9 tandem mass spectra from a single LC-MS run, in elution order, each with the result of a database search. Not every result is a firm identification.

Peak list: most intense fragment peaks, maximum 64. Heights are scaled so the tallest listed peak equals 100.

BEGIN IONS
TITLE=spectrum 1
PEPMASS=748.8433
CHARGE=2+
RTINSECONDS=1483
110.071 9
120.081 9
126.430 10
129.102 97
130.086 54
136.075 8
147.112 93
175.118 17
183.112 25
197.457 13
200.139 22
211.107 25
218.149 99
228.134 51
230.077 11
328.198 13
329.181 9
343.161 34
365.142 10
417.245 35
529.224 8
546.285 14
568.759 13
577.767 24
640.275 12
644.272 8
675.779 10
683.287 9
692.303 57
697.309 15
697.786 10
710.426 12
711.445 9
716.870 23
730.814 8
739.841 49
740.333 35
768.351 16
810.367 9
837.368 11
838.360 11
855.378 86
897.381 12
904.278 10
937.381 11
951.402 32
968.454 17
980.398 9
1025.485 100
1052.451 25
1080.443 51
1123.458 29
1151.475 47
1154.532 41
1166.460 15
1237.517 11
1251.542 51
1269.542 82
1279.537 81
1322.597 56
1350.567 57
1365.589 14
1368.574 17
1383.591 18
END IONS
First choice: INDEGLSAEEAQAK and a sodium ion in place of a proton (+21.982 Da), position not fixed by the fragments
Conf.: fairly high
Assignments:
mz,ion
129.102,y1-18
130.086,y1-17
147.112,y1
200.139,a2
211.107,b2-17
218.149,y2
228.134,b2
230.077,int. ND
328.198,y3-18
329.181,y3-17
343.161,b3
417.245,y4
529.224,b5
546.285,y5
568.759,y11-18^2+
577.767,y11^2+
683.287,y13-18^2+
692.303,y13^2+
697.309,y6
739.841,precursor-18^2+
740.333,precursor-17^2+
768.351,y7
837.368,y8-18
838.360,y8-17
855.378,y8
951.402,b9
968.454,y9
1025.485,y10
1052.451,a10
1080.443,b10
1151.475,b11
1154.532,y11
1251.542,y12-18
1269.542,y12
1279.537,b12
1350.567,b13
1365.589,y13-18
1383.591,y13

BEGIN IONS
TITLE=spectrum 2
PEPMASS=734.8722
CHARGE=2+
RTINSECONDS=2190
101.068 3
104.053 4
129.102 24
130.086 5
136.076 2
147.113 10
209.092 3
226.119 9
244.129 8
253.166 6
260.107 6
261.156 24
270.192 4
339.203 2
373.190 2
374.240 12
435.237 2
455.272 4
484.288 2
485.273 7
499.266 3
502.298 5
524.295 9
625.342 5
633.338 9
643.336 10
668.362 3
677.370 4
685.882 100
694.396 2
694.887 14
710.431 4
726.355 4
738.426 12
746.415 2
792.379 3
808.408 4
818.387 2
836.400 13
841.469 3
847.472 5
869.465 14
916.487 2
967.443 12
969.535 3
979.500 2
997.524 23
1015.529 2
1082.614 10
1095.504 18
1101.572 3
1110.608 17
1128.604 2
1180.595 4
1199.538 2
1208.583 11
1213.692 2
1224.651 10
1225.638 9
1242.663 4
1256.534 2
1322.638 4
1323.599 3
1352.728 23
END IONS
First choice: IRANS(ph)TIMQLNK
Conf.: high
Assignments:
mz,ion
104.053,M immonium
129.102,y1-18
130.086,y1-17
147.113,y1
244.129,y2-17
253.166,b2-17
260.107,int. MQ
261.156,y2
270.192,b2
373.190,int. IMQ
374.240,y3
435.237,b8-98^2+
455.272,b4
484.288,y4-18
485.273,y4-17
499.266,b9-98^2+
502.298,y4
524.295,b5-98
625.342,b6-98
633.338,y5
685.882,precursor-98^2+
726.355,precursor-17^2+
738.426,b7-98
808.408,a7
818.387,b7-18
836.400,b7
847.472,y7
869.465,b8-98
916.487,y8-98
967.443,b8
997.524,b9-98
1095.504,b9
1101.572,y10-98
1110.608,b10-98
1180.595,a10
1199.538,y10
1208.583,b10
1224.651,b11-98
1322.638,b11

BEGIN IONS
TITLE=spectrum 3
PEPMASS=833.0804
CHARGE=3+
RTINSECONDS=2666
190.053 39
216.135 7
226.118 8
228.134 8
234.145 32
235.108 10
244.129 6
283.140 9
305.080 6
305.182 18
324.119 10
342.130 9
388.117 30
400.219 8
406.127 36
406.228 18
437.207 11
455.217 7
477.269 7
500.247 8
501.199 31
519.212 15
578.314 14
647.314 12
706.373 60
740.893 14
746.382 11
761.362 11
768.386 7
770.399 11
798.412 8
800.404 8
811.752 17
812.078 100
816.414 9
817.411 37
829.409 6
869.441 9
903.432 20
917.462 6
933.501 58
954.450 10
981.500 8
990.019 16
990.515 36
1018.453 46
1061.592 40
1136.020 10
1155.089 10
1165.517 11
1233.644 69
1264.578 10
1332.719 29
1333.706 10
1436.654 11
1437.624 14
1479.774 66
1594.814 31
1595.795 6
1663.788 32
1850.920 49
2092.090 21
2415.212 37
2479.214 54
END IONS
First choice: (carb)-M(ox)DTIKNAANFVGDKVQGATATASK
Conf.: low
Assignments:
mz,ion
216.135,y2-18
228.134,int. VQ
234.145,y2
244.129,int. DK
305.182,y3
400.219,int. VGDK
406.228,y4
477.269,y5
578.314,y6
706.373,y8
811.752,precursor-64^3+
816.414,y9-18
817.411,y9-17
933.501,y10
1018.453,b9
1061.592,y11
1165.517,b10
1233.644,y13
1264.578,b11
1332.719,y14
1436.654,b13
1479.774,y15
1663.788,b15

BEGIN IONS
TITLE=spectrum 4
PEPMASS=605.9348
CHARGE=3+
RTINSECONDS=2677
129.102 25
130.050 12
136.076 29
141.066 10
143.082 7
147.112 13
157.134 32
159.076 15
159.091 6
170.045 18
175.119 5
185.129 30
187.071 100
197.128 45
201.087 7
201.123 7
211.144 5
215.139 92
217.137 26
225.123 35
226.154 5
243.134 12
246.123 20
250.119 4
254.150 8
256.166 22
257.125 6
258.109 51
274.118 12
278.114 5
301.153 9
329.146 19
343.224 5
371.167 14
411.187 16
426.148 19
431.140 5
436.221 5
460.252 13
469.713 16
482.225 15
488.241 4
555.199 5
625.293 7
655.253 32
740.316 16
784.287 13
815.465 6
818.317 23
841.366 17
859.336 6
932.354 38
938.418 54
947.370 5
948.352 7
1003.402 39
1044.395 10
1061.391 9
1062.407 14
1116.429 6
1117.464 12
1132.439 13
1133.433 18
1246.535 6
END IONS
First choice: ELGEAALANYTQC(gsh)K
Conf.: fairly high
Assignments:
mz,ion
129.102,y1-18
136.076,Y immonium
147.112,y1
215.139,a2
225.123,b2-18
243.134,b2
256.166,int. AAL
258.109,int. GEA
329.146,int. GEAA
411.187,b4-18
482.225,b5-18
555.199,y2
784.287,y4
947.370,y5
1044.395,y6-17
1061.391,y6
1132.439,y7

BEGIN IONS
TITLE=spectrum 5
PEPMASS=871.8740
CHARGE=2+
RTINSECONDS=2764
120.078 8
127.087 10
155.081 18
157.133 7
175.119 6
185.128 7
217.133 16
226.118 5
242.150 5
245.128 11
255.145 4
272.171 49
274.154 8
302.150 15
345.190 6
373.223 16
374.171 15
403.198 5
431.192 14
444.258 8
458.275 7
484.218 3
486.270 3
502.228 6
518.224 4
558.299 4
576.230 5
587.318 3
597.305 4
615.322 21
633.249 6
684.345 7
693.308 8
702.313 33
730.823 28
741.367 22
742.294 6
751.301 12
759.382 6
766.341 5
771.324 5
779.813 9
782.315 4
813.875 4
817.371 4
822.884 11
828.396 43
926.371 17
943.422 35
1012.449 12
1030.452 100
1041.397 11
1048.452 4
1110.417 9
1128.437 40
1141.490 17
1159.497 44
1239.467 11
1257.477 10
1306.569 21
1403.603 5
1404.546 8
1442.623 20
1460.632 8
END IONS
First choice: LAGPFESDSGS(ph)GNATPR
Conf.: fairly high
Assignments:
mz,ion
120.078,F immonium
127.087,int. GP-28
155.081,int. GP
157.133,a2
175.119,y1
185.128,b2
217.133,int. PF-28
226.118,int. AGP
242.150,b3
245.128,int. PF
255.145,y2-17
272.171,y2
302.150,int. GPF
373.223,y3
374.171,int. PFE
431.192,int. GPFE
444.258,y4
458.275,a5
486.270,b5
558.299,y5
576.230,int. PFESD
597.305,b6-18
702.313,y14-98^2+
730.823,y15-98^2+
741.367,y8-98
742.294,y14-18^2+
751.301,y14^2+
766.341,y16-98^2+
779.813,y15^2+
782.315,y7
817.371,b8
822.884,precursor-98^2+
828.396,y9-98
926.371,y9
943.422,b10-18
1030.452,b11-98
1041.397,y10
1110.417,b11-18
1128.437,b11
1159.497,y12-98
1239.467,y12-18
1257.477,y12
1306.569,y13-98
1403.603,y14-98
1404.546,y13
1460.632,y15-98

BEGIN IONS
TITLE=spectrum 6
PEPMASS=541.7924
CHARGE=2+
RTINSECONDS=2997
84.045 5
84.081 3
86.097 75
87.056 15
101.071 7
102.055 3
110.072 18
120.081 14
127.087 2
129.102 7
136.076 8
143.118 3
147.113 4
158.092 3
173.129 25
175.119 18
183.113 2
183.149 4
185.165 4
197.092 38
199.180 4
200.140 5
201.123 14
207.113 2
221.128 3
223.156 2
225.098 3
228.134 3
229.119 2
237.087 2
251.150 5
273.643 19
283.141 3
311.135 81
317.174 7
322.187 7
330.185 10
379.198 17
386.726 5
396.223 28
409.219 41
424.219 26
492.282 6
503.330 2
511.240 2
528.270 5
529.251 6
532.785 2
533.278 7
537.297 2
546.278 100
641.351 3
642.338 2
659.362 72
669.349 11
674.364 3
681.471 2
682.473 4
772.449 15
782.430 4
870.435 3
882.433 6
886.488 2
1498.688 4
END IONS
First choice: VN(-nh3)NIIHSFR
Conf.: medium
Assignments:
mz,ion
86.097,L/I immonium
87.056,N immonium
110.072,H immonium
120.081,F immonium
158.092,y1-17
175.119,y1
197.092,b2
200.140,int. NI-28
223.156,int. IH-28
225.098,int. HS
228.134,int. NI
251.150,int. IH
273.643,y4^2+
283.141,a3
311.135,b3
322.187,y2
330.185,y5^2+
386.726,y6^2+
396.223,a4
409.219,y3
424.219,b4
528.270,y4-18
529.251,y4-17
532.785,precursor-18^2+
533.278,precursor-17^2+
546.278,y4
641.351,y5-18
642.338,y5-17
659.362,y5
674.364,b6
772.449,y6
886.488,y7

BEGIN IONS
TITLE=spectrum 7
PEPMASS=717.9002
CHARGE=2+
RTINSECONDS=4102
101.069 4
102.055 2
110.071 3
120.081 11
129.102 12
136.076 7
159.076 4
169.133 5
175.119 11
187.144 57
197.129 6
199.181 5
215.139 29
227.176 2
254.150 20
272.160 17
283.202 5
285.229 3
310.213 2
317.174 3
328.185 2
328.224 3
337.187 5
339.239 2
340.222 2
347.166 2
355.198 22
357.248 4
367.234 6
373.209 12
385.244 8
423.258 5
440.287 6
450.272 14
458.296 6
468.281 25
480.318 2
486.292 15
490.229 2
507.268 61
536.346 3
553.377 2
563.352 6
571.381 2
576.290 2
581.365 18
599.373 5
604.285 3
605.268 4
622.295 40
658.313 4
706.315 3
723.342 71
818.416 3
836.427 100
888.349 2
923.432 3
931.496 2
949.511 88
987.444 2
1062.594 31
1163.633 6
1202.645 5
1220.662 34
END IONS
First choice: TLGTLIITN(deam)GQFR
Conf.: high
Assignments:
mz,ion
101.069,Q immonium
120.081,F immonium
159.076,int. GT
175.119,y1
187.144,a2
197.129,b2-18
199.181,int. LI-28
215.139,b2
227.176,int. LI
254.150,b3-18
272.160,b3
310.213,int. TLI-18
328.224,int. TLI
355.198,b4-18
373.209,b4
385.244,int. LGTL
458.296,a5
468.281,b5-18
486.292,b5
507.268,y4
571.381,a6
581.365,b6-18
599.373,b6
605.268,y5-17
622.295,y5
706.315,y6-17
723.342,y6
818.416,y7-18
836.427,y7
931.496,y8-18
949.511,y8
1062.594,y9
1163.633,y10
1202.645,y11-18
1220.662,y11

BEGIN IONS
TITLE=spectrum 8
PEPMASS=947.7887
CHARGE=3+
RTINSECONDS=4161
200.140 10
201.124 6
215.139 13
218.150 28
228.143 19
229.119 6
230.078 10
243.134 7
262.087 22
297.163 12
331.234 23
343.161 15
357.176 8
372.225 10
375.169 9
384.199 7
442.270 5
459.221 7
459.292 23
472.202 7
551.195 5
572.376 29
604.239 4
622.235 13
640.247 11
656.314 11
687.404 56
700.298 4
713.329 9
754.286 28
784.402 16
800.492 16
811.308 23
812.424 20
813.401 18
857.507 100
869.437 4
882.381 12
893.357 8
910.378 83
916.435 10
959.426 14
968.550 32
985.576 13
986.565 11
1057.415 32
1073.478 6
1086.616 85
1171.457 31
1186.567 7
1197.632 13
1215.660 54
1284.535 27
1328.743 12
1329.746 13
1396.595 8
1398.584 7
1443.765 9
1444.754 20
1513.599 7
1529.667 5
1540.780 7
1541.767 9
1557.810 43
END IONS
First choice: RAS(ph)SSANGVM(ox)NINDLETQGIDLQIAK
Conf.: medium
Runners-up: RASS(ph)SANGVM(ox)NINDLETQGIDLQIAK, very low; RASSS(ph)ANGVM(ox)NINDLETQGIDLQIAK, very low
The peaks do not settle the modification site.
Assignments, assuming the first:
mz,ion
200.140,y2-18
201.124,y2-17
215.139,int. LE-28
218.150,y2
228.143,b2
229.119,int. DL
230.078,int. ND
243.134,int. LE
262.087,int. M(ox)N
331.234,y3
343.161,int. IND
357.176,int. DLQ
375.169,int. M(ox)NI
384.199,b4-98
442.270,y4-17
459.292,y4
472.202,int. NDLE
551.195,b5-18
572.376,y5
622.235,b6-18
640.247,b6
656.314,b7-98
687.404,y6
713.329,b8-98
754.286,b7
800.492,y7
811.308,b8
857.507,y8
882.381,a9
893.357,b9-17
910.378,b9
959.426,b10-98
968.550,y9-17
985.576,y9
1057.415,b10
1073.478,b11-98
1086.616,y10
1171.457,b11
1186.567,b12-98
1215.660,y11
1284.535,b12
1328.743,y12
1329.746,y12 isotope
1398.584,b13
1443.765,y13
1513.599,b14
1540.780,y14-17
1557.810,y14

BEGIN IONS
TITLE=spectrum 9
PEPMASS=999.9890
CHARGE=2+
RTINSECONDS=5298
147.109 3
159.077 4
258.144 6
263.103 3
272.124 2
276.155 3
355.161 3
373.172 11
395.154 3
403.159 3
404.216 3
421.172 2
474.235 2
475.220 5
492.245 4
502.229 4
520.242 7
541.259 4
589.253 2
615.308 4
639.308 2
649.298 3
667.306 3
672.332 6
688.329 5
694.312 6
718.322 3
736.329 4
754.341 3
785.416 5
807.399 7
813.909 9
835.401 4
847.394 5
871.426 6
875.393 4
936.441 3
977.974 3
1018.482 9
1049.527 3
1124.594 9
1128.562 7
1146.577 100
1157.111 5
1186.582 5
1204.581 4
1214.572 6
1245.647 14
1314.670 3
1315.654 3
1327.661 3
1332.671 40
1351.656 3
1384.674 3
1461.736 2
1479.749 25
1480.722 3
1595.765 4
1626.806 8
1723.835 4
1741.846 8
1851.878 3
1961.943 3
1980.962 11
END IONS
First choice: TGVDFFSVPIELGPNGAEK and a sodium ion in place of a proton (+21.982 Da), position not fixed by the fragments
Conf.: fairly high
Assignments:
mz,ion
159.077,b2
258.144,b3
263.103,int. DF
272.124,int. GVD
276.155,y2
355.161,b4-18
373.172,b4
404.216,y4
492.245,a5
502.229,b5-18
520.242,b5
615.308,y6
649.298,b6-18
667.306,b6
672.332,y7
736.329,b7-18
754.341,b7
785.416,y8
813.909,y15^2+
835.401,b8-18
871.426,y16^2+
936.441,y9
1049.527,y10
1128.562,y11-18
1146.577,y11
1186.582,a11
1214.572,b11
1245.647,y12
1314.670,y13-18
1315.654,y13-17
1327.661,b12
1332.671,y13
1384.674,b13
1461.736,y14-18
1479.749,y14
1595.765,b15
1626.806,y15
1723.835,b17
1741.846,y16

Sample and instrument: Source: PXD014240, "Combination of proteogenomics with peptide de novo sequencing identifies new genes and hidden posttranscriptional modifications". The sample derives from Sordaria macrospora. Cleaved with trypsin.